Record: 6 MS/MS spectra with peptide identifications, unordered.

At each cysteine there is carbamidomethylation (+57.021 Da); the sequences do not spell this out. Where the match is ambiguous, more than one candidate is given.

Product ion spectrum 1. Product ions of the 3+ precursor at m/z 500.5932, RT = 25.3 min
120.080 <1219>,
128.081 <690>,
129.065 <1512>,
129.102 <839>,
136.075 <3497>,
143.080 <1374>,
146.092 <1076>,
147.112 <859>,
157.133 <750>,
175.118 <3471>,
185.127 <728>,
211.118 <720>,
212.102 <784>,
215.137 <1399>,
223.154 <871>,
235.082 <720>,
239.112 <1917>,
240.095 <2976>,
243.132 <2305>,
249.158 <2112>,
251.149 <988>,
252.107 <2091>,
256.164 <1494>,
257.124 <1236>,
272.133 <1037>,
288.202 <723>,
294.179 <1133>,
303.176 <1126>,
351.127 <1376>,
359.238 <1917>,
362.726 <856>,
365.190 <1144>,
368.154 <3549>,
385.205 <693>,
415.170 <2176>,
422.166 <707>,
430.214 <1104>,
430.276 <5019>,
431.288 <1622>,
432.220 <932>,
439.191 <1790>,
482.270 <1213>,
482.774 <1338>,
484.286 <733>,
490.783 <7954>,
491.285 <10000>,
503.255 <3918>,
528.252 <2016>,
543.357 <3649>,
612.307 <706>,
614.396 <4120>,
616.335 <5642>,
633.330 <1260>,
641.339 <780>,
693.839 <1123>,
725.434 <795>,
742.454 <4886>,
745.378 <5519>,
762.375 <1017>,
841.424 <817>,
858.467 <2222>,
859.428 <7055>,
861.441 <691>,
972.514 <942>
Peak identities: 120.080 immonium F, 129.102 y1-H2O, 136.075 immonium Y, 147.112 y1, 249.158 a2, 294.179 y2, 430.214 y7^2, 528.252 b4, 612.307 y10^2, 633.330 y5, 641.339 b5, 693.839 y11^2, 762.375 y6, 841.424 y7-H2O, 859.428 y7, 972.514 y8
Peptide: LYNHLPETTHFK [99%]

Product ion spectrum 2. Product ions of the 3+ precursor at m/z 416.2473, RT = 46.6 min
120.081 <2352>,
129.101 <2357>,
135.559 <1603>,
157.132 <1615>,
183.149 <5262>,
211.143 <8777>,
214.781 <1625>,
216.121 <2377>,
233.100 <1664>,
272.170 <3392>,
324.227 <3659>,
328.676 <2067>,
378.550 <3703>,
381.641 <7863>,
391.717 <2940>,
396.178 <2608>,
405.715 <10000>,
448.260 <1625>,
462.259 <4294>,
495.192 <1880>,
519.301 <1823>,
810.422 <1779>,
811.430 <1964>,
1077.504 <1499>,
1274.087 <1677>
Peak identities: 120.081 immonium F, 183.149 a2, 211.143 b2, 324.227 b3, 378.550 y10^3, 405.715 y7^2, 462.259 y8^2, 810.422 y7
Peptide: IPLLSRGSTFR [90%]

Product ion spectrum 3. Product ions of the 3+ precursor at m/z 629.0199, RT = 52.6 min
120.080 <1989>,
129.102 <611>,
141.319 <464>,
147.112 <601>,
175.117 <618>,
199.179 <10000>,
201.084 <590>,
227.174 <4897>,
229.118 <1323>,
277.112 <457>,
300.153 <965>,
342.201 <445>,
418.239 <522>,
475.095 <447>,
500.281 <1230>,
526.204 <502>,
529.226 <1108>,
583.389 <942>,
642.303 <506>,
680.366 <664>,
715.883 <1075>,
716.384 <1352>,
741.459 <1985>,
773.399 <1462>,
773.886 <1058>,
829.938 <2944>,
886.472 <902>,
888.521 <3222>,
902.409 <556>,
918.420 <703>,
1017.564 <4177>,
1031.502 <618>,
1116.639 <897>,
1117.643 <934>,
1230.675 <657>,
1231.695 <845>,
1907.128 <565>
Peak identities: 120.080 immonium F, 129.102 y1-H2O, 147.112 y1, 199.179 a2, 201.084 int AE, 227.174 b2, 229.118 int LD, 300.153 int LDA, 342.201 int LLD, 418.239 y3, 500.281 y8-H2O^2, 680.366 y11^2, 715.883 y12^2, 716.384 y12^2 iso1, 741.459 y6, 773.399 y13^2, 829.938 y14^2, 886.472 y15^2, 888.521 y7, 1017.564 y8, 1116.639 y9, 1117.643 y9 iso1, 1230.675 y10
Peptide: ILLDAENVEFIPIRDK [99%]

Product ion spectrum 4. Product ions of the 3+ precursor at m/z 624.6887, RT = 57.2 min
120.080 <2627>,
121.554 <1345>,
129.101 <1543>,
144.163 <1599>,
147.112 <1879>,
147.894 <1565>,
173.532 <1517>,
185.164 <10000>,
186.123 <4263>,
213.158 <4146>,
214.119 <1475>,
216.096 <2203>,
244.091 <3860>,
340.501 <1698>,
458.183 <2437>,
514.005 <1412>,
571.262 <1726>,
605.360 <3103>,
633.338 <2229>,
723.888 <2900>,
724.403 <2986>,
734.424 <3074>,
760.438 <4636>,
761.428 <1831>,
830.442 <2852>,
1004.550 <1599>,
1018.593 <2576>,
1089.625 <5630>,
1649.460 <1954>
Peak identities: 120.080 immonium F, 129.101 y1-H2O, 147.112 y1, 185.164 a2, 186.123 int NV-CO, 213.158 b2, 214.119 int NV, 458.183 int NVED, 605.360 y5, 723.888 y13^2, 830.442 y15^2, 1018.593 y9, 1089.625 y10
Peptide: VLNVEDIAADVKPFTLK [90%]

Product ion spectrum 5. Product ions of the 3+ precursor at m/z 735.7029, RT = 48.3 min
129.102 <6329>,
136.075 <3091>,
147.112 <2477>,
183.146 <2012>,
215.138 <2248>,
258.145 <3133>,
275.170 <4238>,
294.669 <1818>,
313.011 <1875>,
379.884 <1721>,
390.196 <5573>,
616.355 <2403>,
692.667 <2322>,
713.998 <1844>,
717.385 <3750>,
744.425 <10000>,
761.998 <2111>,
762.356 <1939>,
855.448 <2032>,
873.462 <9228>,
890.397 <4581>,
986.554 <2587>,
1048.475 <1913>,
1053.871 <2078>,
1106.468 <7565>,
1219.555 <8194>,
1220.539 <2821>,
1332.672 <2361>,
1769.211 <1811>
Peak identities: 129.102 y1-H2O, 147.112 y1, 258.145 y2-NH3, 275.170 y2, 390.196 y3, 616.355 y5, 744.425 y7, 855.448 y8-H2O, 873.462 y8, 890.397 b8, 986.554 y9, 1106.468 b10, 1219.555 b11
Peptide: KMGDTVEESELIEGALIDQK [90%]

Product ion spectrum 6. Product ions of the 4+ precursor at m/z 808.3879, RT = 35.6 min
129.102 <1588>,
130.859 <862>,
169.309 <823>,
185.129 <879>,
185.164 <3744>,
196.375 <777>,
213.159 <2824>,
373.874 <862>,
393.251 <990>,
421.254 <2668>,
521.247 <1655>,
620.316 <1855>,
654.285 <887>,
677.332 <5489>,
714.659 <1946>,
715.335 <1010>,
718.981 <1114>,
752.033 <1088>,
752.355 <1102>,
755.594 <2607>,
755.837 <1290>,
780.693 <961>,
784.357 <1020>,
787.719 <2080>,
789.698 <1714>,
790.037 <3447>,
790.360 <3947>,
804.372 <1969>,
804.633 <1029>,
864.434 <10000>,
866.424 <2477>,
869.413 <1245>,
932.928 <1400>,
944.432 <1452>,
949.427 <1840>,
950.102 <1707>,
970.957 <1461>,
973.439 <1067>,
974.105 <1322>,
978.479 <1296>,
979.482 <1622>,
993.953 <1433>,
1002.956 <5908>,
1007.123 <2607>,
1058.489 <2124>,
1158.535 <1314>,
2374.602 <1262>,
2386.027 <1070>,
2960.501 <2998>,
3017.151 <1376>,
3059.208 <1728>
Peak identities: 185.164 a2, 213.159 b2, 521.247 y4, 620.316 y5, 789.698 b21^3, 790.037 b21^3 iso1, 864.434 y7, 932.928 y15^2, 949.427 y24^3, 978.479 y8, 1058.489 b19^2, 2386.027 y20-NH3
Peptide: VLTAAEKDNTDAHQLTYDEHNPFVVCSR [90%]

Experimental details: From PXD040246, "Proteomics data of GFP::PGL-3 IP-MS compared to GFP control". The specimen is from Caenorhabditis elegans. Sample details: material: embryos; treatment: heat stress (26 °C); extract: GFP-Trap immunoprecipitation. The proteins were cleaved with trypsin. Spectra from Orbitrap Exploris 480, fragmentation method HCD.